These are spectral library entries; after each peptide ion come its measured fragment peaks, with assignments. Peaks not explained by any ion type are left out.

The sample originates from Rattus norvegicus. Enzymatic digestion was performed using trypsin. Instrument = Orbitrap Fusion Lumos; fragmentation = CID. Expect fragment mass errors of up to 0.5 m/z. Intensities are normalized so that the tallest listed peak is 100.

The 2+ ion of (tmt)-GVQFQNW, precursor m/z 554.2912
(205.14 : 20) (y1)
(301.22 : 7) (y2-H2O)
(302.16 : 12) (y2-NH3)
(319.11 : 43) (y2)
(386.21 : 5) (b2)
(447.26 : 16) (y3)
(514.33 : 31) (b3)
(545.20 : 48) (precursor-H2O++)
(594.24 : 17) (y4)
(661.41 : 25) (b4)
(722.39 : 6) (y5)
(789.43 : 100) (b5)
(790.42 : 5) (b5 isotope)
(903.53 : 80) (b6)
(904.52 : 35) (b6 isotope)
Confidence in the match: very strong

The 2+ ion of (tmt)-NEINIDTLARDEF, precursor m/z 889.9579
(473.30 : 20) (b2)
(700.32 : 19) (b4)
(742.93 : 54) (b11++)
(807.49 : 55) (b12++)
(813.42 : 14) (b5)
(851.44 : 100) (y7)
(880.83 : 23) (precursor-H2O++)
(928.52 : 93) (b6)
(1029.59 : 10) (b7)
(1193.67 : 15) (y10)
(1213.80 : 11) (b9)
(1306.72 : 24) (y11)
Confidence in the match: very strong

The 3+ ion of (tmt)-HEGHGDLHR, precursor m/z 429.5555
(175.13 : 21) (y1)
(277.15 : 3) (b3++)
(299.21 : 3) (y5++)
(312.19 : 10) (y2)
(345.71 : 39) (b4++)
(367.49 : 44) (y6++)
(374.29 : 21) (b5++)
(396.30 : 74) (y7++)
(423.64 : 100) (precursor-H2O+++)
(425.25 : 14) (y3)
(460.84 : 4) (y8++)
(488.31 : 17) (b7++)
(496.26 : 54) (b2)
(497.25 : 7) (b2 isotope)
(540.22 : 12) (y4)
(541.26 : 3) (y4 isotope)
(553.26 : 30) (b3)
(554.18 : 6) (b3 isotope)
(556.72 : 26) (b8++)
(597.27 : 69) (y5)
(598.25 : 16) (y5 isotope)
(862.38 : 3) (b6)
(975.51 : 5) (b7)
Confidence in the match: very strong